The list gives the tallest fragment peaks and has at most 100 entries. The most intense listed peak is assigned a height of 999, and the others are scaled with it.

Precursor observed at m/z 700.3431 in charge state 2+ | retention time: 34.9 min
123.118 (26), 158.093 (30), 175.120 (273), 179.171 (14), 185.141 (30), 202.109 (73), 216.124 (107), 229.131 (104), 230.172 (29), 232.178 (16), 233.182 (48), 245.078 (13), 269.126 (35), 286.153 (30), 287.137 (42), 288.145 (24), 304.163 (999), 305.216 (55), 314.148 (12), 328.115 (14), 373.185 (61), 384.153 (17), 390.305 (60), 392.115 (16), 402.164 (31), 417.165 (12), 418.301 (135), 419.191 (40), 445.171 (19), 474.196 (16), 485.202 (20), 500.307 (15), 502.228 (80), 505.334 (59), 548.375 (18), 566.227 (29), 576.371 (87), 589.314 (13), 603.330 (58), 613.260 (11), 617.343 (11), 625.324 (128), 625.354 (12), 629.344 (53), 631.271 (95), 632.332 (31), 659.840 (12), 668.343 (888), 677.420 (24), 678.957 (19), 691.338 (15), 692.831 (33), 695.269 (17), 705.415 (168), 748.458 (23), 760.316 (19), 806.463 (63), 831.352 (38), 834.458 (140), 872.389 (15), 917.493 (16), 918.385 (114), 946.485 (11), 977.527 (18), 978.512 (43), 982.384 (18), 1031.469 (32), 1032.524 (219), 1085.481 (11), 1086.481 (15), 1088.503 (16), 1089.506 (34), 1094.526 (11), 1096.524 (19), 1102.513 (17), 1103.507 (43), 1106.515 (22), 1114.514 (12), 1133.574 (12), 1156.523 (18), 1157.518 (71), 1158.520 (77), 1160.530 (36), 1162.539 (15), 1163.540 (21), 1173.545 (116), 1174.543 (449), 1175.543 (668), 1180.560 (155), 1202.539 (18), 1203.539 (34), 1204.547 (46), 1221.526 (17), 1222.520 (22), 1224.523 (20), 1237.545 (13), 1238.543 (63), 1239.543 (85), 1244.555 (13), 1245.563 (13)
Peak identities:
y1: 175.120
y2: 304.163
y3: 419.191
y4: 566.227
y5: 695.269
y8: 982.384
b1: 418.301
b2: 505.334
b3: 576.371
b4: 705.415
b5: 834.458
b7: 1096.524
y1-NH3: 158.093
y2-H2O: 286.153
y2-NH3: 287.137
y3-NH3: 402.164
y4-CH4SO: 502.228
y5-CH4SO: 631.271
y6-CH4SO: 760.316
y7-CH4SO: 831.352
y8-CH4SO: 918.385
b6-CH4SO: 917.493
b7-CH4SO: 1032.524
a1: 390.305
a3: 548.375
a4: 677.420
a5: 806.463
precursor-CH4SO++: 668.343
precursor-H2O++: 691.338
internal EM(ox)D: 392.115
internal SAEE: 417.165
tag ion: 305.216
Proposed sequence: (tmtpro)-LSAEEM(ox)DER
Posterior probability: 99%
Not ruled out: nothing close
Modifications: a TMTpro tag on the N-terminus and oxidation on M6
Molecular formula: C50[13C]7H95N13[15N]2O23S
Theoretical neutral mass: 1398.6622 Da
Share of listed intensity explained: 53%
Bonds covered: 8 of 8
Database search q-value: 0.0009
Protein: Ras GTPase-activating-like protein IQGAP2 (Iqgap2, Q3UQ44)
Species: Mus musculus
Precursor neutral mass: 1398.672 Da

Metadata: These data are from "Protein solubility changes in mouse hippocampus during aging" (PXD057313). The sample under study is from Mus musculus. Recorded for this sample: run type: fraction series; material: hippocampus; fraction: 20. The protease used was trypsin. Instrument: Orbitrap Exploris 480, HCD.